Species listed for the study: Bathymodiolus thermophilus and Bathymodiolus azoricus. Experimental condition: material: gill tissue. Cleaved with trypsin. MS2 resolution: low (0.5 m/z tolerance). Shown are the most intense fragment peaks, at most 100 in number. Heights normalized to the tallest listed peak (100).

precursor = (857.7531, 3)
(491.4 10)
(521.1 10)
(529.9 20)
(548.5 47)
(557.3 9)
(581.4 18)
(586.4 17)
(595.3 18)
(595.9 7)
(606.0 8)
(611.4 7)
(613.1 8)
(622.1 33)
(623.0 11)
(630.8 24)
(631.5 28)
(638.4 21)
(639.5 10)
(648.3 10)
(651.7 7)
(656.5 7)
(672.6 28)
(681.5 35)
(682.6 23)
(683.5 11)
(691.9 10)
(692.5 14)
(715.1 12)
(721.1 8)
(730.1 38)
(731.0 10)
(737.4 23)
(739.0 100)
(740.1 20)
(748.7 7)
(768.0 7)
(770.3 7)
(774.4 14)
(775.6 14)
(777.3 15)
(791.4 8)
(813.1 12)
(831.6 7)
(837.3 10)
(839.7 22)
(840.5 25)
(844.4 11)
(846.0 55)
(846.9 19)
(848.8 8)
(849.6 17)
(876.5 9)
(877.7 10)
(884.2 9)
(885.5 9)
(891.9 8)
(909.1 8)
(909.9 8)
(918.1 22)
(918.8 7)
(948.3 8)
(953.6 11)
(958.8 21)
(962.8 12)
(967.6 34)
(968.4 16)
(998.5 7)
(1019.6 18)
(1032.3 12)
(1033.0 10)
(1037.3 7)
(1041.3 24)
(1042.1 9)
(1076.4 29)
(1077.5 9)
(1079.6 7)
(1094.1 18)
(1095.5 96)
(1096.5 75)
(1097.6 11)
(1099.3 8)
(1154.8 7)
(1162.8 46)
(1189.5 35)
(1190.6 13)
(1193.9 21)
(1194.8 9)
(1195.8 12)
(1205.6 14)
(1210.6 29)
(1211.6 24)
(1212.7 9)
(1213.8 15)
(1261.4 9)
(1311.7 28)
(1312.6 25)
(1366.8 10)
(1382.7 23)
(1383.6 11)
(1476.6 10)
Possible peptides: {"RGDGQLFTGSGIATDPNFVFNETK": "99%"}
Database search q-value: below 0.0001; Neutral mass: 2570.237 Da; Residues whose order the peaks leave open: R1-F7, T8-S10, N21-E22, T23-K24
Marked peaks: 491.4 y_4 | 548.5 y_9^2 | 595.3 b_12^2 | 606.0 y_10^2 | 622.1 b_13-18^2 | 630.8 b_13^2 | 638.4 y_5 | 639.5 y_5+i | 656.5 y_11^2 | 681.5 b_14^2 | 691.9 y_12^2 | 730.1 b_15-18^2 | 737.4 y_6 | 739.0 b_15^2 | 748.7 y_13^2 | 768.0 y_14-18^2 | 774.4 b_7 | 777.3 y_14^2 | 844.4 b_17^2 | 909.1 b_18-18^2 | 918.1 b_18^2 | 967.6 b_19^2 | 998.5 y_8 | 1019.6 b_10 | 1041.3 b_20^2 | 1076.4 b_11 | 1077.5 b_11+i | 1095.5 y_9 | 1096.5 y_9+i | 1162.8 b_22^2 | 1189.5 b_12 | 1190.6 b_12+i | 1210.6 y_10 | 1211.6 y_10+i | 1311.7 y_11 | 1312.6 y_11+i | 1382.7 y_12 | 1383.6 y_12+i | 1476.6 b_15